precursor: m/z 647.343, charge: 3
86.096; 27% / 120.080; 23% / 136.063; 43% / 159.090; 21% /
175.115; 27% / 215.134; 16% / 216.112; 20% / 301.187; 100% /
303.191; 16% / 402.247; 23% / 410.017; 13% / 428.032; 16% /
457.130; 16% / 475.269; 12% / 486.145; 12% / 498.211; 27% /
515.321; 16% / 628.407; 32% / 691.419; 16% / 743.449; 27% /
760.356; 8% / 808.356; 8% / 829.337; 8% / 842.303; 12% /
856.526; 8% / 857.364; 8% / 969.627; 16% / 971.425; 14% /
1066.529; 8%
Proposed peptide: NPPAGEEEFLLDLLINR, 0.90
PTMs: none | Formula: C87H138N22O28 | Monoisotopic mass: 1939.0051 Da | Bonds covered: 6 of 16 | Observed mass: 1939.007 Da | Order not shown by the fragments: N1-F9, I15-R17
Fragment matches: 402.25 is y(3), 515.32 is y(4), 628.41 is y(5), 743.45 is y(6), 856.53 is y(7), 969.63 is y(8), 971.43 is b(9), 86.10 is imm(L/I), 120.08 is imm(F)

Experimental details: Sample origin: Klebsiella pneumoniae. Conditions of this sample: extract: phosphopeptide enrichment. The sample was digested using trypsin. Mass spectrometer: TripleTOF 5600.